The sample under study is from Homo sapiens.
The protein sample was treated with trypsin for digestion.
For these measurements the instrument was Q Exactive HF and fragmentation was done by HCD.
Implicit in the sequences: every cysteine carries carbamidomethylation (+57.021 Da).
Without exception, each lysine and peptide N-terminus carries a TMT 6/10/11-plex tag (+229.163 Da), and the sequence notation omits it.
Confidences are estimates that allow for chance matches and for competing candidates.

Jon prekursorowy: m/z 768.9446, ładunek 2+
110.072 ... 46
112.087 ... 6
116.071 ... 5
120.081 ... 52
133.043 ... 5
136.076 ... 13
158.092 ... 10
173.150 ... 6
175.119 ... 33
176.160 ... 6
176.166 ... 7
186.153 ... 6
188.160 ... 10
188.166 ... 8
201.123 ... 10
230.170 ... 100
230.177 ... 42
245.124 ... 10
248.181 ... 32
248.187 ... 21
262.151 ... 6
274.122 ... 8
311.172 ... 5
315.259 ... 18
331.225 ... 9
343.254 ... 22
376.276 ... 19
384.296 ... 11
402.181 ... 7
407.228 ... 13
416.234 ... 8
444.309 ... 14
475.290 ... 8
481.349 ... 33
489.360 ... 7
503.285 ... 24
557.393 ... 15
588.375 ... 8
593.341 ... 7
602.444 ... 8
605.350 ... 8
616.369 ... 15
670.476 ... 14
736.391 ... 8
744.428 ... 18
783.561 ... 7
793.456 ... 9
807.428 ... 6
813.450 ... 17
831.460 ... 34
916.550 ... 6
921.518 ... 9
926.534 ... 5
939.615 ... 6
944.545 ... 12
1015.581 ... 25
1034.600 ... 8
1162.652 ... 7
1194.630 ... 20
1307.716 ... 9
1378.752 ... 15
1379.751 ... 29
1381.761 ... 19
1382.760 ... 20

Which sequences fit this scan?
1. LCLQSIAFISR	0.99

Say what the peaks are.
imm R-NH3 = 112.087; imm F = 120.081; imm C(cam) = 133.043; y1-NH3 = 158.092; y1 = 175.119; intact tag = 230.170; y2-NH3 = 245.124; y2 = 262.151; a1 = 315.259; b1 = 343.254; internal CLQ = 402.181; a2 = 475.290; b2 = 503.285; a3 = 588.375; y5 = 593.341; b3 = 616.369; b4 = 744.428; y7 = 793.456; b5-H2O = 813.450; b5 = 831.460; a6 = 916.550; y8 = 921.518; b6-H2O = 926.534; b6 = 944.545; b7 = 1015.581; y9 = 1034.600; b8 = 1162.652; y10 = 1194.630

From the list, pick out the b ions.
b1, b2, b3, b4, b5, b6, b7 and b8.